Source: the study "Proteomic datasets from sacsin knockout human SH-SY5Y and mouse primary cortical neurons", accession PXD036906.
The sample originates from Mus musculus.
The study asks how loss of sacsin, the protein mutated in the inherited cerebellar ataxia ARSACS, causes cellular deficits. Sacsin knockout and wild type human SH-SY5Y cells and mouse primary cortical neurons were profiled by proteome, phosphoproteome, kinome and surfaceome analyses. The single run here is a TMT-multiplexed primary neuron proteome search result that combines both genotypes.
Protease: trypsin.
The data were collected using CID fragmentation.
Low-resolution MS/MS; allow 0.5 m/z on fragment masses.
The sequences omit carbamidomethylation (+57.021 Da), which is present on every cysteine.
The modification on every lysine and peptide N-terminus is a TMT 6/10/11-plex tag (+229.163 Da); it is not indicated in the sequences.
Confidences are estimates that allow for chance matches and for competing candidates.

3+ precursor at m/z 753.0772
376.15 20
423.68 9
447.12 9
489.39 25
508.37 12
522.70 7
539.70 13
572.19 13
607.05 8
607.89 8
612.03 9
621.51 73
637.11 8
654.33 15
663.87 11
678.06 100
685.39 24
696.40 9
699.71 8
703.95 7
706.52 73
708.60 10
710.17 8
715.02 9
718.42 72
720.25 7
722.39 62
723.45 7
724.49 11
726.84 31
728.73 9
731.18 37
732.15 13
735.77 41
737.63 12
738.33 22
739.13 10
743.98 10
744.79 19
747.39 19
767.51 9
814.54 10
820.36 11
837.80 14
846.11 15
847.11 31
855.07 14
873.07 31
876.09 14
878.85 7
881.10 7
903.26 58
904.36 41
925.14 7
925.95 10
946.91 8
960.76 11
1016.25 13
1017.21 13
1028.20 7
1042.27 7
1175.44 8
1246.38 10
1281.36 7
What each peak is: y7 at 846.11 | y7++ at 423.68 | y8 +G at 903.26 | y9 +L at 1016.25 | b6++ at 489.39 | b7++ +T at 539.70 | b8++ +Y at 621.51 | b10++ +LG at 706.52 | b14++ at 925.14 | b15++ +A at 960.76 | b16++ +Y at 1042.27 | y6-H2O at 731.18 | b3 or b9++ at 678.06 | y6-H2O 13C at 732.15 | y8 13C at 904.36
Potential peptides:
1. REYGLETYLGPLQVAYR [99%]
Modifications: only the fixed ones
Chemical formula: C101[13C]4H162N25[15N]O29
Error: -0.3 ppm
Source protein: Ribosome-releasing factor 2, mitochondrial (Gfm2, Q8R2Q4)
Protein positions: 548-564
Neutral mass: 2256.210 Da
Residues the ladder does not order: R1-E6, P11-V14